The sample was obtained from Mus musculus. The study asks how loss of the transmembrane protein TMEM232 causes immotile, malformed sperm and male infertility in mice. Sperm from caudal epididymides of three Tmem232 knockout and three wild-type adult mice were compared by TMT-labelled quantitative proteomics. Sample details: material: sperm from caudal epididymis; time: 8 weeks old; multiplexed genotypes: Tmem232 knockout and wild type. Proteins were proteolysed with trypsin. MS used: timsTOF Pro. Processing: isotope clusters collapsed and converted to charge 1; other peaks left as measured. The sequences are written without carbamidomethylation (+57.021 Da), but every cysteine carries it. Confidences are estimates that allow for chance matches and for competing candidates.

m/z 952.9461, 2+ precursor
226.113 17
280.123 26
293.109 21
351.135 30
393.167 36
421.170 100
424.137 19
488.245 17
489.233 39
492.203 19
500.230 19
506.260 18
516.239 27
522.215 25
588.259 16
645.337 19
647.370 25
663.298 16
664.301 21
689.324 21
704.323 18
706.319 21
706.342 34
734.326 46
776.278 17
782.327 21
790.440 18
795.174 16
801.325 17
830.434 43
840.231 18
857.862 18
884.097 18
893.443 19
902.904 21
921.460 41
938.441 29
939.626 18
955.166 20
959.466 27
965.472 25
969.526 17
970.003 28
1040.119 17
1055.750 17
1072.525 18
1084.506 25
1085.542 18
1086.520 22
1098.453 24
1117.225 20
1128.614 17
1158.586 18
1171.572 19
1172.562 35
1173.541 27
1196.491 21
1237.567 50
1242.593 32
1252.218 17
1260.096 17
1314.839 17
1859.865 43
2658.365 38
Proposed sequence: AGEYIEASYMNLQRPY, probability 65% or other, probability 35%
What each peak is:
226.113 17 ?
280.123 26 ?
293.109 21 ?
351.135 30 ?
393.167 36 ?
421.170 100 b(4)
424.137 19 ?
488.245 17 ?
489.233 39 ?
492.203 19 ?
500.230 19 ?
506.260 18 ?
516.239 27 b(5)-H2O
522.215 25 ?
588.259 16 ?
645.337 19 ?
647.370 25 ?
663.298 16 b(6)
664.301 21 ?
689.324 21 ?
704.323 18 ?
706.319 21 ?
706.342 34 a(7)
734.326 46 b(7)
776.278 17 ?
782.327 21 ?
790.440 18 ?
795.174 16 ?
801.325 17 ?
830.434 43 ?
840.231 18 ?
857.862 18 ?
884.097 18 ?
893.443 19 ?
902.904 21 ?
921.460 41 y(7)
938.441 29 ?
939.626 18 ?
955.166 20 ?
959.466 27 ?
965.472 25 ?
969.526 17 ?
970.003 28 ?
1040.119 17 ?
1055.750 17 ?
1072.525 18 ?
1084.506 25 y(8)
1085.542 18 ?
1086.520 22 ?
1098.453 24 ?
1117.225 20 ?
1128.614 17 ?
1158.586 18 ?
1171.572 19 y(9)
1172.562 35 ?
1173.541 27 ?
1196.491 21 ?
1237.567 50 ?
1242.593 32 y(10)
1252.218 17 ?
1260.096 17 ?
1314.839 17 ?
1859.865 43 ?
2658.365 38 ?